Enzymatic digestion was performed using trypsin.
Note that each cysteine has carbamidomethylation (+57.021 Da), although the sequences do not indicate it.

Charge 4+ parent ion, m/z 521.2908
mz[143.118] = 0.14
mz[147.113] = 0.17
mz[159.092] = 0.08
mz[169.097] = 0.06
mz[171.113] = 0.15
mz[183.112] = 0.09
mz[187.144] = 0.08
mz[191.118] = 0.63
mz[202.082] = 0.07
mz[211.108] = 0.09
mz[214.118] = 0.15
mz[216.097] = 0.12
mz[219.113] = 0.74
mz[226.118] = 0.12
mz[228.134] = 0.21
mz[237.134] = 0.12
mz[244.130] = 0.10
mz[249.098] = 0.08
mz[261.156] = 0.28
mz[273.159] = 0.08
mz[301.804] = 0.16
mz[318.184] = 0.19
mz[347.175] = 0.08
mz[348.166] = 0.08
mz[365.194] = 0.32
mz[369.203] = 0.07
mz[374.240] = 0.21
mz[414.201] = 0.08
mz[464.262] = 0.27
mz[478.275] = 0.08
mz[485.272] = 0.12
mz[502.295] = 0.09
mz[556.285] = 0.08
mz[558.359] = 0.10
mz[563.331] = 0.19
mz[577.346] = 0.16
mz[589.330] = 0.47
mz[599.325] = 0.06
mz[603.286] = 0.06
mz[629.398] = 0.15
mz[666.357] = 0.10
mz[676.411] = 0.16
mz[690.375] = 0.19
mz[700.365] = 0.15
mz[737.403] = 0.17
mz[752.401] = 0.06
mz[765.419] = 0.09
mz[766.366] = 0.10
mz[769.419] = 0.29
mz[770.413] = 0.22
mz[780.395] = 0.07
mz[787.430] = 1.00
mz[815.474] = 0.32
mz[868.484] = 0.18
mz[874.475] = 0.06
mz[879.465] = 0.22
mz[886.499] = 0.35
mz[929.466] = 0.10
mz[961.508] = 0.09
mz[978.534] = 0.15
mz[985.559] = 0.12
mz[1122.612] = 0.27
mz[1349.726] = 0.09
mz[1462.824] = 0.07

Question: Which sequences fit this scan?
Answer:
1) FAVNSTIVQHVVPTSQLNK: firm, 99%

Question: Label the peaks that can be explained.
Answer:
147.113	y1
261.156	y2
374.240	y3
502.295	y4
589.330	y5
690.375	y6
787.430	y7
886.499	y8
985.559	y9
1122.612	y10
1462.824	y13
219.113	b2
318.184	b3
244.130	y2-NH3
485.272	y4-NH3
769.419	y7-H2O
770.413	y7-NH3
868.484	y8-H2O
874.475	y16-NH3^2
603.286	b6-NH3
191.118	a2
143.118	internal AV-CO
171.113	internal AV
202.082	internal NS
214.118	internal VN
216.097	internal SQ
228.134	internal VQ
237.134	internal HV
365.194	internal VQH
414.201	internal PTSQ
464.262	internal VQHV
478.275	internal IVQH

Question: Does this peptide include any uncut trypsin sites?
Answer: Count: 0.

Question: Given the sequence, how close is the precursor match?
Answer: +3.4 ppm, based on a calculated m/z of 521.2890.

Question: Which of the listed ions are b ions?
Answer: b2 and b3.

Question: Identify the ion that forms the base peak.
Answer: The annotation at m/z 787.430 is y7, which stands for the last 7 residues (PTSQLNK), charge 1+.